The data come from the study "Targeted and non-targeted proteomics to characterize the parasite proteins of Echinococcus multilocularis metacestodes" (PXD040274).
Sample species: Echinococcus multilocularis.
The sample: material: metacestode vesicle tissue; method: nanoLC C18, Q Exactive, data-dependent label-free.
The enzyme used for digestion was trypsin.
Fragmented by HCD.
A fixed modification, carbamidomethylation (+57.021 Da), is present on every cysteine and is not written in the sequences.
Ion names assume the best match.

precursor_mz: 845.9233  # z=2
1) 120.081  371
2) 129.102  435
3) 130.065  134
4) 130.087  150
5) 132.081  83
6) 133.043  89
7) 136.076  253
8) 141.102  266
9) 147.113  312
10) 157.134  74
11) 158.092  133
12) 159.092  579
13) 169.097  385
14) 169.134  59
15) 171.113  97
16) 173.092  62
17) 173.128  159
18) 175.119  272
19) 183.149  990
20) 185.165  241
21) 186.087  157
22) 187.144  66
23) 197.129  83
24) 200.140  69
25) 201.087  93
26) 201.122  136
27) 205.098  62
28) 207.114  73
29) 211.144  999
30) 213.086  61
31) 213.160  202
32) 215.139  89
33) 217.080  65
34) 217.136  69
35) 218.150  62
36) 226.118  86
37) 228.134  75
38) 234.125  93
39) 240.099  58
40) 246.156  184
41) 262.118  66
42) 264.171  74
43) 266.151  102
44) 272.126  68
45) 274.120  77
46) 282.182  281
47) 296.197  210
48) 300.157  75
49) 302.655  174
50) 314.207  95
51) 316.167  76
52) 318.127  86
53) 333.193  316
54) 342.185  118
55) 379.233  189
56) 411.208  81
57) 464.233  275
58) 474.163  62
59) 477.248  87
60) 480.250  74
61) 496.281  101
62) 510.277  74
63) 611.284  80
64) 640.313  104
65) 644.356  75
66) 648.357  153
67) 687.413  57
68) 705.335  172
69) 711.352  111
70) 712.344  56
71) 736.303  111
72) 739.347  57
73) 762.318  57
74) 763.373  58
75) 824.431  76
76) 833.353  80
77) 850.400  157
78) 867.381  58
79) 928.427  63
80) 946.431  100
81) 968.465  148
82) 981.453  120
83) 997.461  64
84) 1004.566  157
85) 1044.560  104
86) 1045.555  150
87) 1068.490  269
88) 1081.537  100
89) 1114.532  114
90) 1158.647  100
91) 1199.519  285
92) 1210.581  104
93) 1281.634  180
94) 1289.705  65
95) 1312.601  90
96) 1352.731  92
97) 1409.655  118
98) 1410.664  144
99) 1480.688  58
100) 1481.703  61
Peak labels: 147.113 -> y1 +K, 333.193 -> y2 +W, 464.233 -> y3 +M, 648.357 -> y5 +AI, 763.373 -> y6 +D, 850.400 -> y7 +S, 981.453 -> y8 +M, 1068.490 -> y9 +S, 1199.519 -> y10 +M, 1312.601 -> y11 +L, 1409.655 -> y12 +P, 705.335 -> y12^2, 1480.688 -> y13 +A, 211.144 -> b2 +IP, 282.182 -> b3 +A, 379.233 -> b4 +P, 1114.532 -> b11, 129.102 -> y1-H2O, 130.087 -> y1-NH3, 316.167 -> y2-NH3, 264.171 -> b3-H2O, 183.149 -> a2, 266.151 -> internal PAP, 300.157 -> internal DAI, 342.185 -> internal PLM, 510.277 -> internal PAPLM, 159.092 -> W immonium, 1410.664 -> y12 iso1, 1481.703 -> y13 iso1
Possible sequences: {"IPAPLMSMSDAIMWK": "99%"}
Calculated monoisotopic mass: 1689.8292 Da
Mass error: +1.7 ppm
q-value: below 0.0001
Protein's organism: Echinococcus multilocularis